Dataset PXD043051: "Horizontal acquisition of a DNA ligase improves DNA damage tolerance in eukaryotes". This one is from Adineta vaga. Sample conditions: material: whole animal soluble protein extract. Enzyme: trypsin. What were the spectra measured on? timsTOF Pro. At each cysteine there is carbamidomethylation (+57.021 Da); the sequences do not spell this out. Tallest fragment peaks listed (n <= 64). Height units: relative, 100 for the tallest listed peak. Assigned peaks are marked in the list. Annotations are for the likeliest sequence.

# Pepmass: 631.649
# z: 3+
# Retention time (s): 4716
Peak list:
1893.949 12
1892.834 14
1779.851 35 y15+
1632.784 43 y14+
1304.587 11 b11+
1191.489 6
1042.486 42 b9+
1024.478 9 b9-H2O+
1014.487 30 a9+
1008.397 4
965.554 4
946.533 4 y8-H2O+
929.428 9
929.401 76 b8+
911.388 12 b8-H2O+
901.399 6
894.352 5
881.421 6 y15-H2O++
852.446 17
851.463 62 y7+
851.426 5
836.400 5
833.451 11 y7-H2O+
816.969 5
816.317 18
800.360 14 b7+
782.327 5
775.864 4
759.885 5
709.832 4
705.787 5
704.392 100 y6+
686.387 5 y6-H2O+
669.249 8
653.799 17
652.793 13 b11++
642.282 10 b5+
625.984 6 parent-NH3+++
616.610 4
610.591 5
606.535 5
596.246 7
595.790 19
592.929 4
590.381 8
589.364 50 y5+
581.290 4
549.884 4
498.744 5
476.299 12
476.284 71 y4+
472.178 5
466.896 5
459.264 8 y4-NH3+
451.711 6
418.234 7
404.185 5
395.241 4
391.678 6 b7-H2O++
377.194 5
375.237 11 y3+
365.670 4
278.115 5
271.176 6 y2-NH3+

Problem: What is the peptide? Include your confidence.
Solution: LFDEHGTELFDLTSIR
Confidence: high, 99%
Runners-up: nothing close